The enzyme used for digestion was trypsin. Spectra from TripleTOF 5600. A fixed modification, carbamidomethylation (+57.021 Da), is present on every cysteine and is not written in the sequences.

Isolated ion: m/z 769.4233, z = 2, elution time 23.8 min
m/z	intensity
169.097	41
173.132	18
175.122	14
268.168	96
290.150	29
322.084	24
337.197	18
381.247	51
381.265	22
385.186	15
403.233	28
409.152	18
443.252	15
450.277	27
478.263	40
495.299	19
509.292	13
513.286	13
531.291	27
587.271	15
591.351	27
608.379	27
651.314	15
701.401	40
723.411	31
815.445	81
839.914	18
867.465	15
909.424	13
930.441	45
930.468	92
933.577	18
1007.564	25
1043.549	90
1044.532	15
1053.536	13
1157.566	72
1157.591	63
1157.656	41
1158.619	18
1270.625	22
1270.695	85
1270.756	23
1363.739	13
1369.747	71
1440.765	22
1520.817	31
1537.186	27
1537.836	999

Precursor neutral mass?
1536.832 Da, found by subtracting 1.00728 from the m/z and multiplying the difference by 2.

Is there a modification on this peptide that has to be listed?
No reportable modification.

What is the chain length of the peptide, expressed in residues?
A total of 14 residues.

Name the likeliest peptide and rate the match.
PAVLNLDNGIQIDR
How sure: confident, 99%

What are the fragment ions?
169.10: b2 | 175.12: y1 | 268.17: b3 | 290.15: y2 | 381.25: b4 | 403.23: y3 | 478.26: b5-17 | 495.30: b5 | 513.29: y4-18 | 531.29: y4 | 591.35: b6-17 | 608.38: b6 | 701.40: y6 | 723.41: b7 | 815.45: y7 | 930.47: y8 | 1007.56: b10 | 1043.55: y9 | 1157.59: y10 | 1270.70: y11 | 1363.74: b13 | 1369.75: y12 | 1440.77: y13

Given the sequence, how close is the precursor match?
With a calculated m/z of 769.4203, the error comes to +3.9 ppm.

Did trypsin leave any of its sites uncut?
None.

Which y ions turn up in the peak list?
y1, y2, y3, y4, y6, y7, y8, y9, y10, y11, y12 and y13.